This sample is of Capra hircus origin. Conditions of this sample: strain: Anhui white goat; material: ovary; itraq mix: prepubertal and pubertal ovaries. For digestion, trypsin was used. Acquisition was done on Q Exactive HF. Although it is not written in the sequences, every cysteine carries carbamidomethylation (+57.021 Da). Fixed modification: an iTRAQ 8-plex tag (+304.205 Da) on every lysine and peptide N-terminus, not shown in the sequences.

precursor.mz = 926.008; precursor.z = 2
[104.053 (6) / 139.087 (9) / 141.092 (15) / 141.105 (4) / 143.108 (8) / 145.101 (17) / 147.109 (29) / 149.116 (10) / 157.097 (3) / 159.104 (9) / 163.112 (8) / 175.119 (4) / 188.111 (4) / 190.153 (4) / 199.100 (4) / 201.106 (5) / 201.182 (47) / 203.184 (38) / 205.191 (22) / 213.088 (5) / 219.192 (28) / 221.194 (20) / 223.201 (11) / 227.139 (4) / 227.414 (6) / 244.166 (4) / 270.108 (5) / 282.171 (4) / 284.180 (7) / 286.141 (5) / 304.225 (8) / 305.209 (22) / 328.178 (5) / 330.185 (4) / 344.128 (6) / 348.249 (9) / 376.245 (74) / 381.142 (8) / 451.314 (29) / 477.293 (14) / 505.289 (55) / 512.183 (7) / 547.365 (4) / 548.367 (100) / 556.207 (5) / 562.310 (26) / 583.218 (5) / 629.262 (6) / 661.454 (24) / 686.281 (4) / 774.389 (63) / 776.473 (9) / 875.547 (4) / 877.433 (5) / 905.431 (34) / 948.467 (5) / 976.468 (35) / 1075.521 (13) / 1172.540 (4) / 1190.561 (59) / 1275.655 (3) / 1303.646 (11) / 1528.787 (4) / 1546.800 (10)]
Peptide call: AEGPDMAVDLPK
Probability: 99%
Could also be: none
PTMs: only the fixed ones
Elemental formula: C67[13C]14H135N19[15N]2O25S
Calculated mass: 1850.0069 Da
Bonds covered: 10 of 11
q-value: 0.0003
Observed mass: 1850.001 Da
Ions assigned: 104.053 [Imm-M], 213.088 [int PD], 270.108 [int GPD], 305.209 [intact tag], 344.128 [int PDM], 348.249 [a1], 376.245 [b1], 451.314 [y1], 477.293 [a2], 505.289 [b2], 548.367 [y2], 562.310 [b3], 661.454 [y3], 774.389 [b5], 776.473 [y4], 875.547 [y5], 877.433 [a6], 905.431 [b6], 948.467 [a7], 976.468 [b7], 1075.521 [b8], 1172.540 [b9-H2O], 1190.561 [b9], 1275.655 [a10], 1303.646 [b10]